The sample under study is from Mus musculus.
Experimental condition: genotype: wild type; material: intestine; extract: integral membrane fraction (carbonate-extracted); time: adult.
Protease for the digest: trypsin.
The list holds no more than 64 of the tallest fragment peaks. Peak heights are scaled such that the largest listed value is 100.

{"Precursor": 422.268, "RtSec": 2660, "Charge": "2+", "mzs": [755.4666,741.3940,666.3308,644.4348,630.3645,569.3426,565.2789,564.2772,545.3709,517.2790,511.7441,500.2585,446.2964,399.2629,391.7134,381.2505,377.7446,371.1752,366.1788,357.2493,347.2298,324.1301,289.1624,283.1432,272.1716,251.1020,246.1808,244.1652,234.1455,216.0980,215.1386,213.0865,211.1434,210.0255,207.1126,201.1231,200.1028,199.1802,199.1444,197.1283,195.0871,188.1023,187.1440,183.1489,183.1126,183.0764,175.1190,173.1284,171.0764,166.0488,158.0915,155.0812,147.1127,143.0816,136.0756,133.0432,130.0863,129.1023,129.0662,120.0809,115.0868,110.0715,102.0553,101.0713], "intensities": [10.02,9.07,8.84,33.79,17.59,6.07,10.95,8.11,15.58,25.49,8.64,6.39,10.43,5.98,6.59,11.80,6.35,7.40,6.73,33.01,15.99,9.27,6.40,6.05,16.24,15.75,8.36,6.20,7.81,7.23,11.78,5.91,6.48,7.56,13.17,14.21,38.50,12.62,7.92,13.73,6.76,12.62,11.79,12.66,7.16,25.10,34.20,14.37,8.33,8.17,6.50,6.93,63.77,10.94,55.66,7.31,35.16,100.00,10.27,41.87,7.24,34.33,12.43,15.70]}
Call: AQVVVTVK
Confidence in the match: high
Next best: none close
PTMs: none
Formula: C38H70N10O11
Source protein: Protocadherin 1 (Pcdh1, F7BJK1)
Position in protein: 210-217
Assigned peaks: y1 (147.1127), y2 (246.1808), y3 (347.2298), y4 (446.2964), y5 (545.3709), y6 (644.4348), b2 (200.1028), y1-H2O (129.1023), y1-NH3 (130.0863), y4-NH3(2+) (215.1386), y7-NH3 (755.4666), y7-H2O(2+) (377.7446), b2-NH3 (183.0764), int(VVVT) (399.2629), imm. Q (101.0713)